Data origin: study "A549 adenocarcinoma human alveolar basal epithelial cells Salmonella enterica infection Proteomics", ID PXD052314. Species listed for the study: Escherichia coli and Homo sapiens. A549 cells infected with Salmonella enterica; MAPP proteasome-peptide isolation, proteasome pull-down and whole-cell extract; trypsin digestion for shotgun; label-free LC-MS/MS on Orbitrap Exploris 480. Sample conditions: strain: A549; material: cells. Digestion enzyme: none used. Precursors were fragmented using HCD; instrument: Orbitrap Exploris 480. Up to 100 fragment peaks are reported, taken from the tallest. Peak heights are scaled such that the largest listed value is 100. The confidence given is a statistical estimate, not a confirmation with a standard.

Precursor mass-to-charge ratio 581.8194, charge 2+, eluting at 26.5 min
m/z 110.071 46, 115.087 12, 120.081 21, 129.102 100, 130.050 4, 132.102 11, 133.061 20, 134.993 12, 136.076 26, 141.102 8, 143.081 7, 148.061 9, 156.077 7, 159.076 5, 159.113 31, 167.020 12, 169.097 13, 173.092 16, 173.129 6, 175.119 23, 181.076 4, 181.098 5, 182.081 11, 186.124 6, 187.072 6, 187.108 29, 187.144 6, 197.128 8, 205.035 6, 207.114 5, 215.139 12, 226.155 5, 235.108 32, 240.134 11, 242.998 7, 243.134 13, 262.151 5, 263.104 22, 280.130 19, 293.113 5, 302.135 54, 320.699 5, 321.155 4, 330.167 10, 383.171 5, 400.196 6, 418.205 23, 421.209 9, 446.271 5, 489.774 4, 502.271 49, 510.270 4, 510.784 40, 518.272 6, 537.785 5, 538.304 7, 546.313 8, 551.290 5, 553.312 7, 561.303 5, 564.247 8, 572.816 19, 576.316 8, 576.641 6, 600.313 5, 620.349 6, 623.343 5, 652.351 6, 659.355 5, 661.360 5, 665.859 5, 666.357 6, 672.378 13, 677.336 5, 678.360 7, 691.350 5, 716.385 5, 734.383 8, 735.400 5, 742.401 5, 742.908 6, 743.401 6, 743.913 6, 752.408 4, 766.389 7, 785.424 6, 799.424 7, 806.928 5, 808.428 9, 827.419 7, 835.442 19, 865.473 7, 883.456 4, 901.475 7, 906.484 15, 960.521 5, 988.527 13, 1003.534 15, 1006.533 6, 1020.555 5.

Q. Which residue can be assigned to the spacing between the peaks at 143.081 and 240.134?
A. The gap is 97.053, which matches proline (P), residue mass 97.053.

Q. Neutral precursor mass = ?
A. 1161.624 Da, found by subtracting 1.00728 from the m/z and multiplying the difference by 2.

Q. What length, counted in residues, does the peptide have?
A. 11 residues in total.

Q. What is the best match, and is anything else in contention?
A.
1) AAPAYSRALSR (prob. 0.99)

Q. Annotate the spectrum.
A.
115.09: a2
136.08: imm(Y)
143.08: b2
175.12: y1
240.13: b3
262.15: y2
446.27: y4
502.27: y9-NH3^2+
510.78: y9^2+
537.79: y10-NH3^2+
572.82: precursor-H2O^2+
672.38: y6-NH3
835.44: y7-NH3
906.48: y8-NH3
960.52: a10
988.53: b10
1003.53: y9-NH3
1020.56: y9

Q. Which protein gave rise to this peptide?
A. Heat shock protein beta-1 (HSPB1, P04792, Homo sapiens), residues 69 to 79.